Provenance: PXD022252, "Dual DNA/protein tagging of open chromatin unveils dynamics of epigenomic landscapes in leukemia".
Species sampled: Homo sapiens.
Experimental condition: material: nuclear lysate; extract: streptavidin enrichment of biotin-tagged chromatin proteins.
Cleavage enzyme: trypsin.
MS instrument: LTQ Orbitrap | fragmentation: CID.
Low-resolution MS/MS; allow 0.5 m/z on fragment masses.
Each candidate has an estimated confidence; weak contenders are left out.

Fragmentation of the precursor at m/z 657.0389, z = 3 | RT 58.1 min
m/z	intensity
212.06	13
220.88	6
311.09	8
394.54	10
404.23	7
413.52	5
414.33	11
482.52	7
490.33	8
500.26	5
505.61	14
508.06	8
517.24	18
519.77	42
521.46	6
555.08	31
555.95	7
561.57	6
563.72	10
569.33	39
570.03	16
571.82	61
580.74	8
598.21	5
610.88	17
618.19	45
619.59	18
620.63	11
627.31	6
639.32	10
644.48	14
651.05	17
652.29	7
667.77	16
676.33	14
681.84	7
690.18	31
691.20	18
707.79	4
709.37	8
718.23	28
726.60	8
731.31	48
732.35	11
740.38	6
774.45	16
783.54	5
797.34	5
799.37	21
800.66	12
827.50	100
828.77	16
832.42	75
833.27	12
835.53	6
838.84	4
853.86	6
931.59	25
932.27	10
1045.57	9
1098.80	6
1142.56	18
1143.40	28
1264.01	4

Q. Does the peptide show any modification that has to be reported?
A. Yes, a TMT 6/10/11-plex tag on the N-terminus.

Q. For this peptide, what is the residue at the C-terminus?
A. Arginine (R).

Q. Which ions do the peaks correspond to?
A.
404.23 y4
414.33 b5++
490.33 b2
500.26 y5-NH3
517.24 y5
519.77 b7++
569.33 b8++
571.82 y11++
610.88 b9-H2O++
618.19 y6
619.59 b9++
651.05 precursor-H2O+++
667.77 b10-NH3++ or b10-H2O++
676.33 b10++
690.18 b4
731.31 y7
732.35 y7 13C
740.38 y14++
774.45 b12-H2O++
783.54 b12++
799.37 a5
832.42 y8
833.27 y8 13C
931.59 y9
1045.57 y10
1142.56 y11

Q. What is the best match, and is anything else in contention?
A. [+229.1629]-FLAEHPNVTLTISAAR, high

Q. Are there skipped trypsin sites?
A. None were missed.

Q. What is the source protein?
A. DNA dC->dU-editing enzyme APOBEC-3D (APOBEC3D, Q96AK3), residues 119 to 134 (shared; other genes: 1).